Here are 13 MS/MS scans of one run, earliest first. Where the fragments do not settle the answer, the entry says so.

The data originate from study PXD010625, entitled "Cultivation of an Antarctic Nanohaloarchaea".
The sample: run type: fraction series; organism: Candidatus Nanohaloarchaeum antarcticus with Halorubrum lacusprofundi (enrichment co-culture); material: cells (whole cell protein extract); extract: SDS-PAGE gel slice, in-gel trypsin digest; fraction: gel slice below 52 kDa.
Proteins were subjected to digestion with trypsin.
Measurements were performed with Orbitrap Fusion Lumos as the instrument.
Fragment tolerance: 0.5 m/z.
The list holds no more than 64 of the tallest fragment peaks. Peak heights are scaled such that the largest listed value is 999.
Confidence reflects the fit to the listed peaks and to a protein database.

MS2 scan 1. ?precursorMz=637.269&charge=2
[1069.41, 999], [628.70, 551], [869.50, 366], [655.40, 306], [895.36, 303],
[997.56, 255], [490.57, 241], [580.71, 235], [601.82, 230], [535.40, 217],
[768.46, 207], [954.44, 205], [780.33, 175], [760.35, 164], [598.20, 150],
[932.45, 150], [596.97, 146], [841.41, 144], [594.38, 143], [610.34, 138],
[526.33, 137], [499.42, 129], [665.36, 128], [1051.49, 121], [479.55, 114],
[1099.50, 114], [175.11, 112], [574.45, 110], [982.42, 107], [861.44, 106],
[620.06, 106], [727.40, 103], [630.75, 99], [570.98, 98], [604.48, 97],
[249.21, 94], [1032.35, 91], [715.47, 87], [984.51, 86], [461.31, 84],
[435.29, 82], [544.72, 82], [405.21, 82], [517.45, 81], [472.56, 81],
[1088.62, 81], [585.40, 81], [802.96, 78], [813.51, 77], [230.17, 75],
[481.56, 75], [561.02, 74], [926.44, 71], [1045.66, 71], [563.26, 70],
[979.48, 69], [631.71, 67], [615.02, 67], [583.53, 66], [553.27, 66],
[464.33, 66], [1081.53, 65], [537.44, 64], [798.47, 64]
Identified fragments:
m/z 798.47: y7
m/z 869.50: y8 +A
m/z 435.29: y8^2+
m/z 984.51: y9 +D
m/z 1099.50: y10 +D
m/z 175.11: b2 +SS
m/z 405.21: b4 +DD
m/z 727.40: b7 +AGH(+57.02)
m/z 841.41: b8 +N
m/z 954.44: b9 +I
m/z 1069.41: b10 +D
m/z 780.33: y7-H2O
m/z 1081.53: y10-H2O
m/z 1051.49: b10-H2O
m/z 813.51: a8
m/z 926.44: a9
m/z 628.70: p-H2O^2+
Top hit: SSDDAGH(+57.02)NIDVS - 70% or something else - 30%

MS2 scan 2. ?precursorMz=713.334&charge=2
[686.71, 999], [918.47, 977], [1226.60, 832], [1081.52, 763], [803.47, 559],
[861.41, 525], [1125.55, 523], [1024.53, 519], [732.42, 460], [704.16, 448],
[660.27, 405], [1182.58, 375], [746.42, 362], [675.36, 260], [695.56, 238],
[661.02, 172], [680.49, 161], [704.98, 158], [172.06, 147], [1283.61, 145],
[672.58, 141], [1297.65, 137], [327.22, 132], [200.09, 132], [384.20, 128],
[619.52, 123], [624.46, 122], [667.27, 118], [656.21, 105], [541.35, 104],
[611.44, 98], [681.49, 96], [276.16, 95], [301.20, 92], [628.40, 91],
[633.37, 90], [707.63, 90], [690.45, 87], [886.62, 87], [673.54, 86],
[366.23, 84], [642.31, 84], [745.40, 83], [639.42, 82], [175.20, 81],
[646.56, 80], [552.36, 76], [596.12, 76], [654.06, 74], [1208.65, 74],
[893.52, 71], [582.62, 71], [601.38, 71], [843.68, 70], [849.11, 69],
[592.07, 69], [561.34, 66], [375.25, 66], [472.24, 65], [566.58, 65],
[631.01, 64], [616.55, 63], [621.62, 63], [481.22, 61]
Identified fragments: -
Top hit: unassigned

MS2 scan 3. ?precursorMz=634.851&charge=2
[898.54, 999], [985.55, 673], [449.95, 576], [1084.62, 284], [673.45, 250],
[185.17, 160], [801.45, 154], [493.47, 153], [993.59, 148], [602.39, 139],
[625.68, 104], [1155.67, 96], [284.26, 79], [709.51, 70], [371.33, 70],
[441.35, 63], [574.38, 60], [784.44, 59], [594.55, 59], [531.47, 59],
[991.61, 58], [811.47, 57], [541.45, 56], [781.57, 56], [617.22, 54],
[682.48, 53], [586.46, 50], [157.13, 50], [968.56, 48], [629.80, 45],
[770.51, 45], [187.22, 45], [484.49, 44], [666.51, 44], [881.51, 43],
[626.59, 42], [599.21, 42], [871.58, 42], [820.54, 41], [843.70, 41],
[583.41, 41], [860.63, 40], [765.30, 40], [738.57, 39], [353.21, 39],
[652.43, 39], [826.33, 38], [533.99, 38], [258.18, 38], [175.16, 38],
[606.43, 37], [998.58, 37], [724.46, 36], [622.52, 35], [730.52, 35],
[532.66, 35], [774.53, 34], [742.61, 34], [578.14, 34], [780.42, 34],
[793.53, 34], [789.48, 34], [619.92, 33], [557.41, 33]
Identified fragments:
m/z 175.16: y1 +R
m/z 531.47: y4 +D(+57.02)IA
m/z 602.39: y5 +A
m/z 673.45: y6 +A
m/z 801.45: y7 +Q
m/z 898.54: y8 +P
m/z 449.95: y8^2+
m/z 985.55: y9 +S
m/z 493.47: y9^2+
m/z 1084.62: y10 +V
m/z 1155.67: y11 +A
m/z 185.17: b2 +IA
m/z 284.26: b3 +V
m/z 371.33: b4 +S
m/z 738.57: b8
m/z 784.44: y7-NH3
m/z 881.51: y8-NH3
m/z 968.56: y9-NH3
m/z 353.21: b4-H2O
m/z 625.68: p-H2O^2+
Top hit: IAVSPQAAD(+57.02)IAR - 70% or something else - 30%

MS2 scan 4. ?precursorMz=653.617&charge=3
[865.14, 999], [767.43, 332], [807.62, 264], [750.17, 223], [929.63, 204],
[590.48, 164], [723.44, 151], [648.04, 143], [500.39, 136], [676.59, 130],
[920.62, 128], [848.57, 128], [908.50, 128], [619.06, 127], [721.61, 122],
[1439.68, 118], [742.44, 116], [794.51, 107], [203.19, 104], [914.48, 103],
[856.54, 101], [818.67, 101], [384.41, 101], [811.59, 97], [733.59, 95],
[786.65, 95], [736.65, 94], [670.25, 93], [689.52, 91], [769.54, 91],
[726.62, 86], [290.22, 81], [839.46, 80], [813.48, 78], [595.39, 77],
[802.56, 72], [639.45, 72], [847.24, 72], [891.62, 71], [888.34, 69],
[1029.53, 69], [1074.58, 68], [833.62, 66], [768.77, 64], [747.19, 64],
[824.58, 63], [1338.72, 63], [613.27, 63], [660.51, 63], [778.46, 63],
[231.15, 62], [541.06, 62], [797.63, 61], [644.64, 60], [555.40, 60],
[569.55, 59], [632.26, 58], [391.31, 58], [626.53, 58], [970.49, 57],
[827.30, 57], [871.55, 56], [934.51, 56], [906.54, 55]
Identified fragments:
m/z 290.22: y2 +DR
m/z 747.19: y5 +ERD(+57.02)
m/z 569.55: y8^2+ +QYV
m/z 619.06: y9^2+ +V
m/z 676.59: y10^2+ +D
m/z 750.17: y11^2+ +F
m/z 500.39: y11^3+
m/z 807.62: y12^2+ +D
m/z 865.14: y13^2+ +D
m/z 929.63: y14^2+ +E
m/z 231.15: b2 +TE
m/z 723.44: b6
m/z 920.62: y14-H2O^2+
m/z 203.19: a2
m/z 648.04: p-H2O^3+
Top hit: TEDDFDVQYVERD(+57.02)DR - 25% or TEDDFDVQYVE(+57.02)RDDR - 20% or TEDD(+57.02)FDVQYVERDDR - 15% or something else - 40%
These differ only in where the modification sits.

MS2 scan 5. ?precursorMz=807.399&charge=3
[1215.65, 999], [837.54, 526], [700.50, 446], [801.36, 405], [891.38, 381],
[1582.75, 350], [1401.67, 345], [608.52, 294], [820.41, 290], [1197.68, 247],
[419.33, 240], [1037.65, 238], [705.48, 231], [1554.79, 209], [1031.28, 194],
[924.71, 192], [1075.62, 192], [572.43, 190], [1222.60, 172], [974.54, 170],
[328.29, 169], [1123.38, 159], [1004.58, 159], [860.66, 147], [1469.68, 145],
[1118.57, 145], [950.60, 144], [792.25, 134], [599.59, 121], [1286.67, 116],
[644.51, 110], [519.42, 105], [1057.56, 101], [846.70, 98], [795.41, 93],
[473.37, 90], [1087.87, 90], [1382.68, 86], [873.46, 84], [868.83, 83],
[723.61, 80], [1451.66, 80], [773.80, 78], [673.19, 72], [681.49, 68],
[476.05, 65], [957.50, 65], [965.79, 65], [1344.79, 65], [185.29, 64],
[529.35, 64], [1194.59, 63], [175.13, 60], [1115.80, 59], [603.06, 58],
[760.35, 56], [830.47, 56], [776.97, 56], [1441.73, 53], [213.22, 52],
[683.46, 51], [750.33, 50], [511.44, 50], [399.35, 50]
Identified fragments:
m/z 175.13: y1 +R
m/z 473.37: y4 +NIA
m/z 572.43: y5 +V
m/z 700.50: y6 +Q
m/z 837.54: y7 +H
m/z 419.33: y7^2+
m/z 950.60: y8 +L
m/z 476.05: y8^2+
m/z 1037.65: y9 +S
m/z 519.42: y9^2+
m/z 1197.68: y10 +C(+57.02)
m/z 599.59: y10^2+
m/z 1344.79: y11 +F
m/z 673.19: y11^2+
m/z 723.61: y12^2+ +T
m/z 830.47: y14^2+ +LT
m/z 644.51: y16^3+ +RD
m/z 760.35: b7
m/z 873.46: b8 +L
m/z 974.54: b9 +T
m/z 1075.62: b10 +T
m/z 1222.60: b11 +F
m/z 1382.68: b12 +C(+57.02)
m/z 1469.68: b13 +S
m/z 1582.75: b14 +L
m/z 792.25: b14^2+
m/z 860.66: b15^2+ +H
m/z 924.71: b16^2+ +Q
m/z 1031.28: b18^2+ +VN
m/z 1087.87: b19^2+ +I
m/z 1123.38: b20^2+ +A
m/z 1057.56: b10-H2O
m/z 529.35: b10-H2O^2+
m/z 603.06: b11-H2O^2+
m/z 1451.66: b13-H2O
m/z 801.36: p-H2O^3+
Top hit: TASNDRDLTTFC(+57.02)SLHQVNIAR via the M+1 peak - 99%

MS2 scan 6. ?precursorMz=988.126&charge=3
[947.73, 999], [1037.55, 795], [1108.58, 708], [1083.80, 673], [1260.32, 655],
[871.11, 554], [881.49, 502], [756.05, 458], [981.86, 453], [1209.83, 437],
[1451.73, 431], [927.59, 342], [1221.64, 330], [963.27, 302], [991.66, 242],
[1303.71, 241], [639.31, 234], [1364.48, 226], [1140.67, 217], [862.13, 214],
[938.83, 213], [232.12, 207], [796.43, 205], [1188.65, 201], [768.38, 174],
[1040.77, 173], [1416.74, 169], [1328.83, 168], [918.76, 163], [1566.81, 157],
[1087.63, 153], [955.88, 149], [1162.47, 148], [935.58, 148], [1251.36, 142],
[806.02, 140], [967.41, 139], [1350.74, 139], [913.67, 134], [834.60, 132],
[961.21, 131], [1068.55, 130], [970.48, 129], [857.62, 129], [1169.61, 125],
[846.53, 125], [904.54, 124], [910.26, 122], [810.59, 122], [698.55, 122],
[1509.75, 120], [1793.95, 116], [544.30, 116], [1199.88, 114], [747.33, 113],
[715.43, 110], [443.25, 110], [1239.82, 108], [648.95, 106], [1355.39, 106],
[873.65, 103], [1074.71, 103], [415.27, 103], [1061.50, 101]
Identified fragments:
m/z 232.12: y2 +GR
m/z 639.31: y5 +YED
m/z 768.38: y6 +E
m/z 881.49: y7 +L
m/z 1037.55: y9 +GV
m/z 1108.58: y10 +A
m/z 1221.64: y11 +L
m/z 1350.74: y12 +E
m/z 1451.73: y13 +T
m/z 1566.81: y14 +D
m/z 1793.95: y17 +AGV
m/z 1083.80: y20^2+ +TRD
m/z 1209.83: y22^2+ +HD
m/z 1260.32: y23^2+ +T
m/z 1328.83: y24^2+ +H
m/z 1364.48: y25^2+ +A
m/z 443.25: b4
m/z 544.30: b5 +T
m/z 796.43: b7 +HD
m/z 648.95: b12^2+
m/z 698.55: b13^2+ +V
m/z 756.05: b14^2+ +D
m/z 871.11: b16^2+ +TE
m/z 927.59: b17^2+ +L
m/z 963.27: b18^2+ +A
m/z 991.66: b19^2+ +G
m/z 1162.47: b22^2+ +VLE
m/z 1074.71: y20-H2O^2+
m/z 1251.36: y23-H2O^2+
m/z 1355.39: y25-H2O^2+
m/z 415.27: a4
m/z 747.33: b14-NH3^2+ or b14-H2O^2+
m/z 862.13: y16^2+ or b16-H2O^2+
m/z 981.86: p-H2O^3+
Top hit: AYAHTHDTRDAGVDTELAGVLEYEDGR via the M+1 peak - 99%

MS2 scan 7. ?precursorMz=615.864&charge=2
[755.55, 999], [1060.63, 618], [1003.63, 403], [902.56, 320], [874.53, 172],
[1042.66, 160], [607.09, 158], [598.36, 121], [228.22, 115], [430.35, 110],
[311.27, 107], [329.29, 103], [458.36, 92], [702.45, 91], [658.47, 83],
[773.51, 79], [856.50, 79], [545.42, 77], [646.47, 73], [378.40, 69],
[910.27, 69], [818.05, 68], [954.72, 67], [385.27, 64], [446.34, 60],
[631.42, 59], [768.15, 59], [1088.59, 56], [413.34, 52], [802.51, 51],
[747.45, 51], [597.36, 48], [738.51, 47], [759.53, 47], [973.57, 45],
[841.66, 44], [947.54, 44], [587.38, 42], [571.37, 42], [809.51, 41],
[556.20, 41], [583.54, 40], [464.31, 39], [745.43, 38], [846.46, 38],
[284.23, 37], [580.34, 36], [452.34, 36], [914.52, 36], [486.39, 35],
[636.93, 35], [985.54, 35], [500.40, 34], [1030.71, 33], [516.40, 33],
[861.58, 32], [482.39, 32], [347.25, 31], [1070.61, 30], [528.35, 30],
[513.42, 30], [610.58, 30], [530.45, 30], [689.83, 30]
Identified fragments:
m/z 347.25: y3 +TAR
m/z 446.34: y4 +V
m/z 545.42: y5 +V
m/z 658.47: y6 +L
m/z 755.55: y7 +P
m/z 902.56: y8 +F
m/z 1003.63: y9 +T
m/z 1060.63: y10 +G
m/z 228.22: b2 +(+57.02)-IG
m/z 985.54: b9
m/z 528.35: y5-NH3
m/z 738.51: y7-NH3
m/z 1042.66: y10-H2O
m/z 311.27: b3-H2O
m/z 458.36: b4-H2O
m/z 329.29: b3 or y3-H2O
m/z 607.09: p-H2O^2+
Top hit: (+57.02)-IGTFPLVVTAR - 75% or something else - 25%

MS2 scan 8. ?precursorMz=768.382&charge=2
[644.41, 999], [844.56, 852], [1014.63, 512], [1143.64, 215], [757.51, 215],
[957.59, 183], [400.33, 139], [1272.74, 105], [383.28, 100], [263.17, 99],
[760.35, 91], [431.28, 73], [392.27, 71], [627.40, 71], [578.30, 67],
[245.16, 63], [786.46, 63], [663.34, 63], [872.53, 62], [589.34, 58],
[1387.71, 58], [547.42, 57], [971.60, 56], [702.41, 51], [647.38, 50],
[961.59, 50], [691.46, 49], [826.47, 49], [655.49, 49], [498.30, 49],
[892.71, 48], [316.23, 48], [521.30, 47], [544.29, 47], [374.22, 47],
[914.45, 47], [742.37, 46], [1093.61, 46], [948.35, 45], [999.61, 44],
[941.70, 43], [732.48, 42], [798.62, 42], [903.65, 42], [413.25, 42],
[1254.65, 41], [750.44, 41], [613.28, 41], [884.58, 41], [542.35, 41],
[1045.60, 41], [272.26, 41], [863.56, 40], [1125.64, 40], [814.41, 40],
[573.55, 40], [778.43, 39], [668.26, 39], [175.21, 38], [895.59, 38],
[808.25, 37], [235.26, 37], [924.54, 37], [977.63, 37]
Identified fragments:
m/z 175.21: y1 +R
m/z 400.33: y3 +PQ
m/z 547.42: y4 +F
m/z 644.41: y5 +P
m/z 757.51: y6 +I
m/z 844.56: y7 +S
m/z 957.59: y8 +I
m/z 1014.63: y9 +G
m/z 1143.64: y10 +E
m/z 1272.74: y11 +E
m/z 1387.71: y12 +D
m/z 263.17: b2 +FD
m/z 392.27: b3 +E
m/z 521.30: b4 +E
m/z 578.30: b5 +G
m/z 691.46: b6 +I
m/z 778.43: b7 +S
m/z 383.28: y3-NH3
m/z 627.40: y5-NH3
m/z 826.47: y7-H2O
m/z 1125.64: y10-H2O
m/z 1254.65: y11-H2O
m/z 245.16: b2-H2O
m/z 374.22: b3-H2O
m/z 760.35: b7-H2O
m/z 235.26: a2
m/z 663.34: a6
m/z 750.44: a7
Top hit: FDEEGISIPFPQR via the M+1 peak - 99%

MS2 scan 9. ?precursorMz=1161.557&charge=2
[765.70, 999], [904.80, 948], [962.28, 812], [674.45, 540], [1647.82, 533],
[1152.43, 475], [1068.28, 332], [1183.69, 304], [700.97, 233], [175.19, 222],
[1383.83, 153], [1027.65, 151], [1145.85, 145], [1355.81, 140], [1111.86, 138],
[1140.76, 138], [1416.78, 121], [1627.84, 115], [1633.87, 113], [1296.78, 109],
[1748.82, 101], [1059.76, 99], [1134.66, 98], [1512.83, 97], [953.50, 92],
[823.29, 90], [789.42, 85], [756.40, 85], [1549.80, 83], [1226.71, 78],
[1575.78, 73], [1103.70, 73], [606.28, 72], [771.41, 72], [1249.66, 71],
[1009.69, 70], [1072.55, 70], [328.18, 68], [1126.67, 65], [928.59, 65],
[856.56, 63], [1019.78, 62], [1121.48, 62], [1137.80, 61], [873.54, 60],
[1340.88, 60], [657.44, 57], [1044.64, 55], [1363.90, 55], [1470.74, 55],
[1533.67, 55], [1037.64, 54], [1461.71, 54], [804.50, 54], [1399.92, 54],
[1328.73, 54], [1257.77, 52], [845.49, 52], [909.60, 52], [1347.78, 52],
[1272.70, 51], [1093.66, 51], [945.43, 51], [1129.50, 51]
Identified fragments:
m/z 175.19: y1 +R
m/z 674.45: y5
m/z 789.42: y6 +D
m/z 945.43: y7 +R
m/z 1044.64: y8 +V
m/z 700.97: y12^2+
m/z 765.70: y13^2+ +E
m/z 823.29: y14^2+ +D
m/z 904.80: y15^2+ +Y
m/z 962.28: y16^2+ +D
m/z 1019.78: y17^2+ +D
m/z 1068.28: y18^2+ +P
m/z 1111.86: y19^2+ +S
m/z 1121.48: b10
m/z 1647.82: b15
m/z 771.41: y6-H2O
m/z 928.59: y7-NH3
m/z 1027.65: y8-NH3
m/z 1126.67: y9-NH3
m/z 1183.69: y10-NH3
m/z 1296.78: y11-NH3
m/z 1383.83: y12-NH3
m/z 1512.83: y13-NH3
m/z 756.40: y13-H2O^2+
m/z 1627.84: y14-NH3
m/z 1103.70: b10-H2O
m/z 1093.66: a10
m/z 1249.66: a12
m/z 1152.43: p-H2O^2+
Top hit: VSPDDYDESIGVVRDWVVDR via the M+1 peak - 99%

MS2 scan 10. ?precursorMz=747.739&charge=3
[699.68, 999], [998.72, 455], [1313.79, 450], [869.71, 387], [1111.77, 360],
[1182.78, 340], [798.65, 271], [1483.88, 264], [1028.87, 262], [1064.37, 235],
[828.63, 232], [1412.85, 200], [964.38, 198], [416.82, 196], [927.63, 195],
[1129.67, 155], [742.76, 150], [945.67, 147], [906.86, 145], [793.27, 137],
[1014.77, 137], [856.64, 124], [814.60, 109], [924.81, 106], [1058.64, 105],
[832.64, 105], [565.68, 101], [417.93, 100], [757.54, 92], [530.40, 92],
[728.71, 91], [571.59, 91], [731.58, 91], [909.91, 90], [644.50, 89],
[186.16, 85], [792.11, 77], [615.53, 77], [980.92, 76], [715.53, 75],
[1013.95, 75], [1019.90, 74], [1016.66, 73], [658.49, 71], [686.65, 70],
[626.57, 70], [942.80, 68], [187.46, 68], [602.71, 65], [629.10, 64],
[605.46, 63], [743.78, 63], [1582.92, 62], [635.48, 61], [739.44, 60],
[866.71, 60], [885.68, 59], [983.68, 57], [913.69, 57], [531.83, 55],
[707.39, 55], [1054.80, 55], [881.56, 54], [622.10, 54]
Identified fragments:
m/z 699.68: y6
m/z 798.65: y7 +V
m/z 869.71: y8 +A
m/z 998.72: y9 +E
m/z 1111.77: y10 +L
m/z 1182.78: y11 +A
m/z 1313.79: y12 +M
m/z 1412.85: y13 +V
m/z 1483.88: y14 +A
m/z 742.76: y14^2+
m/z 1582.92: y15 +V
m/z 792.11: y15^2+
m/z 906.86: y18^2+ +TGA
m/z 964.38: y19^2+ +D
m/z 1028.87: y20^2+ +E
m/z 1064.37: y21^2+ +A
m/z 530.40: b5
m/z 658.49: b7 +GA
m/z 757.54: b8 +V
m/z 828.63: b9 +A
m/z 927.63: b10 +V
m/z 1058.64: b11 +M
m/z 1129.67: b12 +A
m/z 565.68: b12^2+
m/z 622.10: b13^2+ +L
m/z 686.65: b14^2+ +E
m/z 739.44: b8-H2O
Top hit: IAEDTGAVAVMALEAVPADIRK via the M+1 peak - 99%

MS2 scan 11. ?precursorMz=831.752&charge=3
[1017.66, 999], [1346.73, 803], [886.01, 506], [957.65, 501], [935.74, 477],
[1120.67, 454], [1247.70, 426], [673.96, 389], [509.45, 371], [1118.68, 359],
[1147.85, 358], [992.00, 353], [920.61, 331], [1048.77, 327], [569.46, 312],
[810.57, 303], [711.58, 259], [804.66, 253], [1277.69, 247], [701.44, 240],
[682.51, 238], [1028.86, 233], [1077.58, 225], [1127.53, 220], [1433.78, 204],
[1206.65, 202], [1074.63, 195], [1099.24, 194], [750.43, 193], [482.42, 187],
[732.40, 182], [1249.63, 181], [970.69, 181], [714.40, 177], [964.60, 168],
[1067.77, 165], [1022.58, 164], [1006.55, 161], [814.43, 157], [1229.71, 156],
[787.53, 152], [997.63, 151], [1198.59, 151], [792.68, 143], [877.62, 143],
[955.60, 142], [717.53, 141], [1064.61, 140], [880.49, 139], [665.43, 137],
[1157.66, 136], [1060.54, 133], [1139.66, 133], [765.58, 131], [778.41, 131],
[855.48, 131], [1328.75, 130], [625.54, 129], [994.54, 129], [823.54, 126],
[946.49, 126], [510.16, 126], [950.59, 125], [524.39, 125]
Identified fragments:
m/z 823.54: y7
m/z 920.61: y8 +P
m/z 1017.66: y9 +P
m/z 509.45: y9^2+
m/z 1118.68: y10 +T
m/z 1247.70: y11 +E
m/z 1346.73: y12 +V
m/z 673.96: y12^2+
m/z 750.43: b7
m/z 946.49: b9 +PV
m/z 1067.77: b20^2+
m/z 1229.71: y11-H2O
m/z 1328.75: y12-H2O
m/z 732.40: b7-H2O
Top hit: EGM(+15.99)ETSVPVTVVETPPMYAVALR via the M+1 peak - 90%

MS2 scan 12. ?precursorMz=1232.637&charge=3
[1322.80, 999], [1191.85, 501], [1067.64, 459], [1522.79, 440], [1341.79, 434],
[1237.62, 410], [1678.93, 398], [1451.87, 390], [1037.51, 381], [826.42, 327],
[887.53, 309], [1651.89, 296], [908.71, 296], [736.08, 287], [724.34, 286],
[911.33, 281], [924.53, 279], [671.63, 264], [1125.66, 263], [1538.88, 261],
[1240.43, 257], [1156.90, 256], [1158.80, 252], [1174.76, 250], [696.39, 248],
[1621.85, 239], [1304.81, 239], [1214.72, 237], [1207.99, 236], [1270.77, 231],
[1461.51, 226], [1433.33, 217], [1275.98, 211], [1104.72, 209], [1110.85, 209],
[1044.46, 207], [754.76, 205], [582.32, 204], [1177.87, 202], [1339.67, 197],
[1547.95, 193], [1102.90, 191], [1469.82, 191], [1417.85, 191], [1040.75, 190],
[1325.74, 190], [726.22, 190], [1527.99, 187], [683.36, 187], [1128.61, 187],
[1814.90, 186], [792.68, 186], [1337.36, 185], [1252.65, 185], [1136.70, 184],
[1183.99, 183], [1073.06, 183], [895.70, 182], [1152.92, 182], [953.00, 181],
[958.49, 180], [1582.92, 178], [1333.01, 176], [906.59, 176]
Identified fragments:
m/z 724.34: y7
m/z 924.53: y9 +SI
m/z 1037.51: y10 +I
m/z 1322.80: y13 +PTS
m/z 1451.87: y14 +E
m/z 1522.79: y15 +A
m/z 1621.85: y16 +V
m/z 1678.93: y17 +G
m/z 1177.87: y23^2+
m/z 1128.61: y33^3+
m/z 696.39: b8
m/z 1341.79: b13
m/z 671.63: b13^2+
m/z 1469.82: b14 +Q
m/z 1582.92: b15 +I
m/z 906.59: y9-H2O
m/z 1304.81: y13-H2O
m/z 887.53: y18-H2O^2+
m/z 1651.89: b16-H2O
m/z 1814.90: b17-H2O
m/z 1104.72: y32^3+ or y22-H2O^2+
Top hit: NVVAAGLADKC(+57.02)EIQISYAIGVAEPTSISINTFGTGK via the M+1 peak - 85% or something else - 15%

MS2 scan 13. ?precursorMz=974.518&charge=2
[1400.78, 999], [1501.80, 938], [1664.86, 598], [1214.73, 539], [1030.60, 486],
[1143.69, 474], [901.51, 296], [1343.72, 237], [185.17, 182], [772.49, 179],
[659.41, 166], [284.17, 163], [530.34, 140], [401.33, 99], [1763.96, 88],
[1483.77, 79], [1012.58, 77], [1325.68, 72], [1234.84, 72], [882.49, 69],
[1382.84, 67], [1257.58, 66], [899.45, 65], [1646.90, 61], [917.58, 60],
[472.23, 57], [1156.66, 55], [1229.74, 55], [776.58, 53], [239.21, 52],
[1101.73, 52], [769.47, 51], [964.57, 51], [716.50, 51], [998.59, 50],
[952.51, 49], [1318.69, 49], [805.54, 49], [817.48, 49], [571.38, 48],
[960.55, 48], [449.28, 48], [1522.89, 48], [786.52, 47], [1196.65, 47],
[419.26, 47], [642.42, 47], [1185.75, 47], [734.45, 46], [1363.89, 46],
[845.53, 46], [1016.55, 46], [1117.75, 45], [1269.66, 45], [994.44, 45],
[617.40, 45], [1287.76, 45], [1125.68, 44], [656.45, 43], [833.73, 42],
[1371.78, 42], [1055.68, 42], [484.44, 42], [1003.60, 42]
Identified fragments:
m/z 401.33: y3 +RLL
m/z 659.41: y5 +EQ(+0.98)
m/z 772.49: y6 +L
m/z 901.51: y7 +E
m/z 1030.60: y8 +E
m/z 1143.69: y9 +L
m/z 1214.73: y10 +A
m/z 1343.72: y11 +E
m/z 1400.78: y12 +G
m/z 1501.80: y13 +T
m/z 1664.86: y14 +Y
m/z 1763.96: y15 +V
m/z 882.49: y15^2+
m/z 185.17: b2 +LA
m/z 284.17: b3 +V
m/z 734.45: b7
m/z 805.54: b8 +A
m/z 642.42: y5-NH3
m/z 1012.58: y8-H2O
m/z 1125.68: y9-H2O
m/z 1196.65: y10-H2O
m/z 1325.68: y11-H2O
m/z 1382.84: y12-H2O
m/z 1483.77: y13-H2O
m/z 1646.90: y14-H2O
m/z 716.50: b7-H2O
m/z 419.26: a4
m/z 530.34: y4 or b5-H2O
Top hit: LAVYTGEALEELEQ(+0.98)RLL - 98%